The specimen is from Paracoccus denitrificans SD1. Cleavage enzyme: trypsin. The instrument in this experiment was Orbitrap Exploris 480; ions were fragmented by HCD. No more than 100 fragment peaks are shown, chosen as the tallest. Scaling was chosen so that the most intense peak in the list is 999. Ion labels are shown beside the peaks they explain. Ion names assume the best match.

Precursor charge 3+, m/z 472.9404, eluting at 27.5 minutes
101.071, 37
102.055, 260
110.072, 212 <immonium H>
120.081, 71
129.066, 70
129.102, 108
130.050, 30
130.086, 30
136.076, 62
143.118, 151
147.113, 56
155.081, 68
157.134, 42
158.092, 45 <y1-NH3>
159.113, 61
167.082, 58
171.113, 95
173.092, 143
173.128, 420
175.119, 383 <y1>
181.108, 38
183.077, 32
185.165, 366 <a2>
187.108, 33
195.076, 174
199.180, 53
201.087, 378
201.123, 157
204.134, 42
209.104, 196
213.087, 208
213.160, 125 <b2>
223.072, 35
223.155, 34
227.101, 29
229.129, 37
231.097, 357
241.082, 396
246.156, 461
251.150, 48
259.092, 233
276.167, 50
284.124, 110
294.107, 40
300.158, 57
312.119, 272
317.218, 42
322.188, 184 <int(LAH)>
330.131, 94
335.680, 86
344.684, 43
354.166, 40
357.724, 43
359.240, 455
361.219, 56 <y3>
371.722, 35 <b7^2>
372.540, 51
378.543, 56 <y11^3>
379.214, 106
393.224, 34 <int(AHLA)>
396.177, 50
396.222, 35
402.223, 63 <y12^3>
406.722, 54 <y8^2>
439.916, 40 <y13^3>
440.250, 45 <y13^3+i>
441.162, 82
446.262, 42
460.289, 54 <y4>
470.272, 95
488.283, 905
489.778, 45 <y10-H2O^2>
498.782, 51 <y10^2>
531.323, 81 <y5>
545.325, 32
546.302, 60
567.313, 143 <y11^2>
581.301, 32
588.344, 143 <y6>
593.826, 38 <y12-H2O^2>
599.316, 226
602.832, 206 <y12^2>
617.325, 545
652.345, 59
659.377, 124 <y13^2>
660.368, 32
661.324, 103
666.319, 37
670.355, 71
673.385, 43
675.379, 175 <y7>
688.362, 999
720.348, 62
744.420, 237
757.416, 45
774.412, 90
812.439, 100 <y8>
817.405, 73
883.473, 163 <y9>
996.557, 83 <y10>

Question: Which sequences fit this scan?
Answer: VLAHLAHSGAVSVR
Assignment confidence: 0.99